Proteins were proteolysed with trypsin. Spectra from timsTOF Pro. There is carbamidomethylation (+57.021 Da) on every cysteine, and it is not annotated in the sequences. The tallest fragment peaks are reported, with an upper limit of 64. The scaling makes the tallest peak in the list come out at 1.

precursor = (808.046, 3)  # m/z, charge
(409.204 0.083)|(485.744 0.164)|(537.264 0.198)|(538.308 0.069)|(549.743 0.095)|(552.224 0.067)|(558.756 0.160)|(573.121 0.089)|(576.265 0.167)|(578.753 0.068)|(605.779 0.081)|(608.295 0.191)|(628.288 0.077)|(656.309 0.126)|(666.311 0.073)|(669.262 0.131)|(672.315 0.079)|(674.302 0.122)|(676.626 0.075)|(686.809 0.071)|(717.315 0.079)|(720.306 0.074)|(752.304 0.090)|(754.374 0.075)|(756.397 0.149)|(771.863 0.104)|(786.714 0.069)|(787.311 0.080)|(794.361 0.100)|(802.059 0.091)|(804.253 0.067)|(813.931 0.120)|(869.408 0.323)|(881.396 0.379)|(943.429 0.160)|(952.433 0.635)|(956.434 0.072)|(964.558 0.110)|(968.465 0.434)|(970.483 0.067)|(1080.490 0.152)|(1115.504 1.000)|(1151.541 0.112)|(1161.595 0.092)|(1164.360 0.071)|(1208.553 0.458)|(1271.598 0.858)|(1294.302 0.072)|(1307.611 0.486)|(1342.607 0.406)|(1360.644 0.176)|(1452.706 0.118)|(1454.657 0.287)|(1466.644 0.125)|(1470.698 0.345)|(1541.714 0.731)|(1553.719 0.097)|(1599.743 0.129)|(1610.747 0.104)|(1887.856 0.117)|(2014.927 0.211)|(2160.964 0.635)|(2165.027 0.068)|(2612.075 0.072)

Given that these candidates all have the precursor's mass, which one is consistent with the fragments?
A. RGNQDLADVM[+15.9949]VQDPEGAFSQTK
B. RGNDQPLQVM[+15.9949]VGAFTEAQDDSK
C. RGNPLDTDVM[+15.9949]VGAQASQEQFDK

Result: C, RGNPLDTDVM[+15.9949]VGAQASQEQFDK. b and y ions matched: 3 for A, 0 for B and 23 for C.

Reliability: near certain
Fragment assignments:
1115.50 → b10
1271.60 → b12
1541.71 → b15
952.43 → y8
2160.96 → b20
1307.61 → y12
1208.55 → y11
968.47 → b9
881.40 → y7
1470.70 → b14
869.41 → b8
1454.66 → y13
537.26 → y4
576.27 → y10^2+
943.43 → b18^2+
1080.49 → y9
1452.71 → b14-H2O
1151.54 → y10
1610.75 → b16-H2O
794.36 → y6
1553.72 → y14
549.74 → b10-NH3^2+
802.06 → precursor-H2O^3+
409.20 → y3
754.37 → b7
666.31 → y5
538.31 → b5
786.71 → precursor-CH4SO^3+